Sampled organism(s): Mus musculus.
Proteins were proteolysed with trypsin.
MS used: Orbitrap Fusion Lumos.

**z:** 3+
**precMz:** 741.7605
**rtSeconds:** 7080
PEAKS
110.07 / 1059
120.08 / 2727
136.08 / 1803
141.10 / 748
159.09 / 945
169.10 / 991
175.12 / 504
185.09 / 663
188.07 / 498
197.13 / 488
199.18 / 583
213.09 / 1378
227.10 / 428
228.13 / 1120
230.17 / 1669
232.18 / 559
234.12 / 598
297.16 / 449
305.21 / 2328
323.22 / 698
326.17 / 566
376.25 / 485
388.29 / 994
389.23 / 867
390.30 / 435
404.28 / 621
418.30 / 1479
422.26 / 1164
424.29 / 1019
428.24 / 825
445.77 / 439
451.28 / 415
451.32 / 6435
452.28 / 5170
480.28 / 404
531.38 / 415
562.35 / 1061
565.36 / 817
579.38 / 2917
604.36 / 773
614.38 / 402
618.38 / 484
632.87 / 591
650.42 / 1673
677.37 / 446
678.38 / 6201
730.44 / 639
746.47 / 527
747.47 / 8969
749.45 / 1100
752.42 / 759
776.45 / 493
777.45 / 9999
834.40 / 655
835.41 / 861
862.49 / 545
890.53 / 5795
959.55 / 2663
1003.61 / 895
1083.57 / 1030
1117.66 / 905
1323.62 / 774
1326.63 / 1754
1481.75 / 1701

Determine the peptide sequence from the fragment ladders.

The precursor m/z of 741.7605 at charge 3+ translates to a neutral mass of 2222.260 Da.

y series | from C-terminus | start H2O + H+ (19.018):
y1 451.32: +432.30 = K(+304.21)
y2 579.38: +128.06 = Q
y3 650.42: +71.04 = A
y4 747.47: +97.05 = P
y5 862.49: +115.02 = D
y6 959.55: +97.06 = P
MH+ exceeds the last y ion by 1263.72, corresponding to an open gap

b-ion series, N-terminus onward, starting at 1.007 (a proton):
b1 452.28: +451.27 = F with the terminal +304.21
b3 678.38: +226.10 = tentatively E + P, order unknown
b4 777.45: +99.07 = V
b5 890.53: +113.08 = L/I
b6 1003.61: +113.08 = L/I
b7 1117.66: +114.05 = N

Given the precursor mass, the b ion at 1117.66 and the y ion at 959.55 break bonds that are 147.06 apart: F

Partial sequence: [+304.2071]-F(226.10 Da)VLLNFPDPAQK[+304.2071]. L is written for L/I.

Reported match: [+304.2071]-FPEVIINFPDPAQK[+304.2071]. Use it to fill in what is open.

Gap 226.10 -> PE (226.095)
Peptide mass: 2222.260 Da (calculated).

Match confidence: 0.99
Fragment assignments: 451.32 y1; 579.38 y2; 650.42 y3; 747.47 y4; 862.49 y5; 959.55 y6; 480.28 y6++; 452.28 b1; 678.38 b3; 777.45 b4; 890.53 b5; 1003.61 b6; 1117.66 b7; 562.35 y2-NH3; 730.44 y4-NH3; 424.29 a1; 749.45 a4; 141.10 int. PA-CO; 169.10 int. PA; 185.09 int. PD-CO; 213.09 int. PD; 227.10 int. PE; 228.13 int. IN; 297.16 int. PAQ; 326.17 int. PEV; 120.08 immonium F; 305.21 tag ion